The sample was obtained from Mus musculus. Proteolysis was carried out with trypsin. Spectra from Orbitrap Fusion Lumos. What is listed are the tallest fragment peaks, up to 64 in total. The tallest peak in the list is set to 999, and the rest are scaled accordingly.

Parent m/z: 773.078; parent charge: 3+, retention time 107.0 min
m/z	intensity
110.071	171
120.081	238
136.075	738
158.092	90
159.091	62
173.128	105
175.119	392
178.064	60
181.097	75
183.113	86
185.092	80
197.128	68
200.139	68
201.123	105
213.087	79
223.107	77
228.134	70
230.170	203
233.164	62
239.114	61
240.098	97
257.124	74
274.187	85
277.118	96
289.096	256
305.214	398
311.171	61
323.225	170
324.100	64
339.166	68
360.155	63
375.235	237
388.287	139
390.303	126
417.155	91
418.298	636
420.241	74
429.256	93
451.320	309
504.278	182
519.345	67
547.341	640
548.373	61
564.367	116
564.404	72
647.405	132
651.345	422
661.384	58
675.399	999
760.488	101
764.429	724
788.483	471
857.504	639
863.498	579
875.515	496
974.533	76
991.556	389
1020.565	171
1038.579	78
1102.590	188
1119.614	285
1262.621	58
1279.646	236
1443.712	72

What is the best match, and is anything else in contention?
[TMTpro]-IEQLSYC[Carbamidomethyl]QQVLFETVR [99%]

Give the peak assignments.
175.12,y_1
274.19,y_2
375.24,y_3
504.28,y_4
651.35,y_5
764.43,y_6
863.50,y_7
991.56,y_8
1119.61,y_9
1279.65,y_10
418.30,b_1
547.34,b_2
675.40,b_3
788.48,b_4
875.52,b_5
1038.58,b_6
158.09,y_1-NH3
974.53,y_8-NH3
1102.59,y_9-NH3
1262.62,y_10-NH3
857.50,b_5-H2O
1020.57,b_6-H2O
390.30,a_1
519.35,a_2
647.41,a_3
760.49,a_4
173.13,internal LS-CO
183.11,internal LS-H2O
200.14,internal QV-CO
201.12,internal LS
228.13,internal QV
257.12,internal QQ
277.12,internal FE
289.10,internal C[Carbamidomethyl]Q
324.10,internal YC[Carbamidomethyl]
417.16,internal C[Carbamidomethyl]QQ
120.08,F immonium
136.08,Y immonium
305.21,cleaved tag

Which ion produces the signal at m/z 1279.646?
The signal at m/z 1279.646 corresponds to y_10, namely the last 10 residues (CQQVLFETVR), charge 1+.